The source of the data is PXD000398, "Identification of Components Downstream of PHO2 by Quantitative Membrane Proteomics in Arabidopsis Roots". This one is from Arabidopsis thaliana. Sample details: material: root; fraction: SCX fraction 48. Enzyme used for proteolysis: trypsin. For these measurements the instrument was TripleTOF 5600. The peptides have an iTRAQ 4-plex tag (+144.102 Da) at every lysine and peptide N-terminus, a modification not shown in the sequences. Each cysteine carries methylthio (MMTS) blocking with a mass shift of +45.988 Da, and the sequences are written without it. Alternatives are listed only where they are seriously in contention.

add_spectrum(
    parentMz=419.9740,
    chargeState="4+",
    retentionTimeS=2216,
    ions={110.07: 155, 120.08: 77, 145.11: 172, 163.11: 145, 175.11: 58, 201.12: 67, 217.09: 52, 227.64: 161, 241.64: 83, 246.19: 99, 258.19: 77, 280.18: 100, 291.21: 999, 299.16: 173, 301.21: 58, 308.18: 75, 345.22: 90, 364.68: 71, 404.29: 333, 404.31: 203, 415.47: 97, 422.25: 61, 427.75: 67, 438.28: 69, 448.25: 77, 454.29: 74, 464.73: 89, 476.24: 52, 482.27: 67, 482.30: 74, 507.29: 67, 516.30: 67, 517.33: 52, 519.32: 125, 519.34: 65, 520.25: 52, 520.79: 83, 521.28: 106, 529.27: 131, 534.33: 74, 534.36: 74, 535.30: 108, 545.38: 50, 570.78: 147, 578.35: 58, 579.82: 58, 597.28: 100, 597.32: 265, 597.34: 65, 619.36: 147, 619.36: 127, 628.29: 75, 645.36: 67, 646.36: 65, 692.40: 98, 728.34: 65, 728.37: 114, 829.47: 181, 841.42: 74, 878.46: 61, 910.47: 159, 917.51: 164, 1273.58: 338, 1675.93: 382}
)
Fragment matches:
m/z 291.21: y1 +K
m/z 404.29: y2 +I
m/z 519.32: y3 +D
m/z 258.19: b1 +L
m/z 345.22: b2 +S
m/z 482.27: b3 +H
m/z 241.64: b3++
m/z 597.32: b4 +D
m/z 299.16: b4++
m/z 728.34: b5 +M
m/z 364.68: b5++
m/z 841.42: b6 +L
m/z 464.73: b7++ +S
m/z 529.27: b8++ +E
m/z 1273.58: b10 +TD
m/z 910.47: b7-H2O
m/z 520.25: b8-H2O++
m/z 570.78: b9-H2O++
m/z 628.29: b10-H2O++
m/z 454.29: a3
m/z 415.47: prec-H2O++++
m/z 201.12: internal LS
Best match: LSHDMLSETDIK - very strong
PTMs: only the fixed ones | Molecular formula: C66[13C]6H121N17[15N]2O24S | Calculated mass: 1675.8695 Da | Cleavages seen: 11 of 11 | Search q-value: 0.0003 | Measured neutral mass: 1675.867 Da